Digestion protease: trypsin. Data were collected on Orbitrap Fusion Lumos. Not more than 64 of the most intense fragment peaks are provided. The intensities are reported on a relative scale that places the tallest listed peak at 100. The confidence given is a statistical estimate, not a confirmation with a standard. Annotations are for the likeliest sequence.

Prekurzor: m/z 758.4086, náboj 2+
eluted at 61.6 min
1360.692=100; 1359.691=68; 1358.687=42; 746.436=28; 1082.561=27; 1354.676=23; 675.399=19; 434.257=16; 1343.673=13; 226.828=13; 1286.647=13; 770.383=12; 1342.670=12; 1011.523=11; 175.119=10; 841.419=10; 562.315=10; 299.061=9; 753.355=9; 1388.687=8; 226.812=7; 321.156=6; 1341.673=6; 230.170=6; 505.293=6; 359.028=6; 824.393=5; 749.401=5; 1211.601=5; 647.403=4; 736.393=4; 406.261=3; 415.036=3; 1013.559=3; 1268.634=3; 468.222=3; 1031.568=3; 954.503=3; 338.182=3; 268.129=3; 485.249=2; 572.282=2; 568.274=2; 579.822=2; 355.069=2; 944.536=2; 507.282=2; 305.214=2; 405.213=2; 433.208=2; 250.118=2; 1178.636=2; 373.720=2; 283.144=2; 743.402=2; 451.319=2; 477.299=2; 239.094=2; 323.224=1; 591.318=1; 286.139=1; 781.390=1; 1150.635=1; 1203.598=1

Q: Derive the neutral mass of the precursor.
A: 1514.803 Da, found by subtracting 1.00728 from the m/z and multiplying the difference by 2.

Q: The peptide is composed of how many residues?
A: The peptide has 11 residues.

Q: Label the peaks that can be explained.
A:
mz,ion
175.119,y1+
338.182,y2+
485.249,y3+
572.282,y4+
770.383,y6+
841.419,y7+
954.503,y8+
1011.523,y9+
1082.561,y10+
434.257,b1+
505.293,b2+
562.315,b3+
675.399,b4+
746.436,b5+
944.536,b7+
1031.568,b8+
1178.636,b9+
321.156,y2-NH3+
468.222,y3-NH3+
753.355,y6-NH3+
824.393,y7-NH3+
1013.559,b8-H2O+
406.261,a1+
477.299,a2+
647.403,a4+
1150.635,a9+
749.401,parent-H2O++
268.129,internal-PTS-H2O
286.139,internal-PTS
433.208,internal-PTSF
305.214,tag ion

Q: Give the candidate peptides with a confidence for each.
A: [TMTpro]-EAGIAPTSFYR
Reliability: 99%

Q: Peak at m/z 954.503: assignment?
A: m/z 954.503: y8+, the last 8 residues (IAPTSFYR), charge 1+.

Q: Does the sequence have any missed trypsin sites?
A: Count: 0.

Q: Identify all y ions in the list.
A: y1, y2, y3, y4, y6, y7, y8, y9 and y10.